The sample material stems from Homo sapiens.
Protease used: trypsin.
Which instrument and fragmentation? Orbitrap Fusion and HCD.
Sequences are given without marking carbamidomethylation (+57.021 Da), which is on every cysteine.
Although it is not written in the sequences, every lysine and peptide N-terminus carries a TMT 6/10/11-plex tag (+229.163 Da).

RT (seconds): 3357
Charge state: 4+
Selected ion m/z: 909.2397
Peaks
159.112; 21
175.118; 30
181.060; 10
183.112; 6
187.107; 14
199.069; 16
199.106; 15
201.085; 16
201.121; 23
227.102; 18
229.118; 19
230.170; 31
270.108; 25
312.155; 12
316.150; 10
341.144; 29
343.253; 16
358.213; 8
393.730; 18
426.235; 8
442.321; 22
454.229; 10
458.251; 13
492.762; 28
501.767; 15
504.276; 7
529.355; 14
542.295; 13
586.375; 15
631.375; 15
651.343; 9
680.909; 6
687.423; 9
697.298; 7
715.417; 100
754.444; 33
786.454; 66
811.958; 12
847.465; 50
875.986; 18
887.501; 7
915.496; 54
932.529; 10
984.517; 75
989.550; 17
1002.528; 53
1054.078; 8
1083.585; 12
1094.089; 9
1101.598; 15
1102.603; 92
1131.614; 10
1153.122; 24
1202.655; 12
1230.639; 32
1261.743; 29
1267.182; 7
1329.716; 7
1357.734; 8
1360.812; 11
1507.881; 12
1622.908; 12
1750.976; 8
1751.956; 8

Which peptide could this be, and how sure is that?
IVSGEAESVEVTPENLQDFVGKPVFTVER (0.99)

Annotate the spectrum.
175.118 is y1; 504.276 is y4; 651.343 is y5; 847.465 is y7; 1261.743 is y9; 631.375 is y9(2+); 1360.812 is y10; 680.909 is y10(2+); 1507.881 is y11; 754.444 is y11(2+); 1622.908 is y12; 811.958 is y12(2+); 1750.976 is y13; 875.986 is y13(2+); 932.529 is y14(2+); 989.550 is y15(2+); 1054.078 is y16(2+); 1102.603 is y17(2+); 1153.122 is y18(2+); 1202.655 is y19(2+); 1267.182 is y20(2+); 343.253 is b1; 442.321 is b2; 529.355 is b3; 586.375 is b4; 715.417 is b5; 786.454 is b6; 915.496 is b7; 1002.528 is b8; 1101.598 is b9; 1230.639 is b10; 1329.716 is b11; 1094.089 is y17-NH3(2+); 984.517 is b8-H2O; 1083.585 is b9-H2O; 687.423 is a5; 887.501 is a7; 159.112 is VS-CO internal; 183.112 is VT-H2O internal; 187.107 is VS internal; 199.106 is TP internal; 201.085 is EA internal; 201.121 is VT internal; 227.102 is PE internal; 229.118 is VE internal; 316.150 is ESV internal; 341.144 is PEN internal; 454.229 is PENL internal; 230.170 is cleaved tag

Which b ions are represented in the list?
b1, b2, b3, b4, b5, b6, b7, b8, b9, b10 and b11.

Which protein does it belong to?
Lon protease homolog, mitochondrial (LONP1, P36776), residues 727 to 755.